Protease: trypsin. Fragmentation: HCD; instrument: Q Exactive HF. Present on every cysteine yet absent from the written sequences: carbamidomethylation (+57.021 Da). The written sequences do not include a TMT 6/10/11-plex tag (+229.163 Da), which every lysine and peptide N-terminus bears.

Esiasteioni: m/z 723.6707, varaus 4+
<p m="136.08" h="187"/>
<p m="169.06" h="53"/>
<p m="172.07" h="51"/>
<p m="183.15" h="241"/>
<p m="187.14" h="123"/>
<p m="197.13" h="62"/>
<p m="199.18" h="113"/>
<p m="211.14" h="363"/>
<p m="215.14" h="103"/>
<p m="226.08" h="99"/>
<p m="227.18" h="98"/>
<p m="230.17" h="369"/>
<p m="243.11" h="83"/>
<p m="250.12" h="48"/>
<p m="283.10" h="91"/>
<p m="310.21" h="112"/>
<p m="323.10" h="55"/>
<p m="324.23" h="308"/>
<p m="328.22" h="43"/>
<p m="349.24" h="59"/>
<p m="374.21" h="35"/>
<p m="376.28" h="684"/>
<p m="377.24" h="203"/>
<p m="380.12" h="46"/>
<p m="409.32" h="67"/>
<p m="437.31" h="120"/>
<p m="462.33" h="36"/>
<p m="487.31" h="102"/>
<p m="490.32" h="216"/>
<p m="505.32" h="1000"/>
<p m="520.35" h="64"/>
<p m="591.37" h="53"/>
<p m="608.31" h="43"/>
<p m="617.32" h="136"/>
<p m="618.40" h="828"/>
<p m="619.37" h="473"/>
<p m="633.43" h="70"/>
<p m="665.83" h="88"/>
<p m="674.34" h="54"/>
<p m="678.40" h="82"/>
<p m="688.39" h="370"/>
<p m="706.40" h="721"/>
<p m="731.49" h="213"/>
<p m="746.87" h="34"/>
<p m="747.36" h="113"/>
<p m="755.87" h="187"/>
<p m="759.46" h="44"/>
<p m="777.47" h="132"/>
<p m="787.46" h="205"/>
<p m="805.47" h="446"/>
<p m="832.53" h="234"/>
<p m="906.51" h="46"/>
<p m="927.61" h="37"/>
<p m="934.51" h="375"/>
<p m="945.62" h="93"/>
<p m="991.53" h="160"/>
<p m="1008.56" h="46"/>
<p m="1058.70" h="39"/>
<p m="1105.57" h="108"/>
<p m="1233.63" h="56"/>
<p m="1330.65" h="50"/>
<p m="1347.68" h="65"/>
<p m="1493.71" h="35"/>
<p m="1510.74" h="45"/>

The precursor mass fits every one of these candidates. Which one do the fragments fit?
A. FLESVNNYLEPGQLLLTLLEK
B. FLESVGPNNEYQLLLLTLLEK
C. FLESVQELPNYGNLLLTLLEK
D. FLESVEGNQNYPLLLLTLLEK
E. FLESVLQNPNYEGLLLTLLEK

Option D, FLESVEGNQNYPLLLLTLLEK. Match counts for b and y ions: 12 for A, 12 for B, 12 for C, 18 for D and 12 for E.

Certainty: almost certain, 99%
Fragment matches:
136.08 imm Y
172.07 int. GN
183.15 int. PL-CO
187.14 int. LT-CO
197.13 int. LT-H2O
199.18 int. LL-CO
211.14 int. PL
215.14 int. LT
227.18 int. LL
230.17 tag ion
243.11 int. NQ
310.21 int. LLT-H2O
324.23 int. PLL
328.22 int. LLT
349.24 a1
374.21 int. YPL
376.28 y1
377.24 b1
437.31 int. PLLL
462.33 a2
487.31 y2-H2O
490.32 b2
505.32 y2
591.37 a3
618.40 y3
619.37 b3
678.40 a4
688.39 b4-H2O
706.40 b4
731.49 y4
777.47 a5
787.46 b5-H2O
805.47 b5
832.53 y5
906.51 a6
927.61 y6-H2O
934.51 b6
945.62 y6
991.53 b7
1058.70 y7
1105.57 b8
1233.63 b9
1330.65 b10-NH3
1347.68 b10
1493.71 b11-NH3
1510.74 b11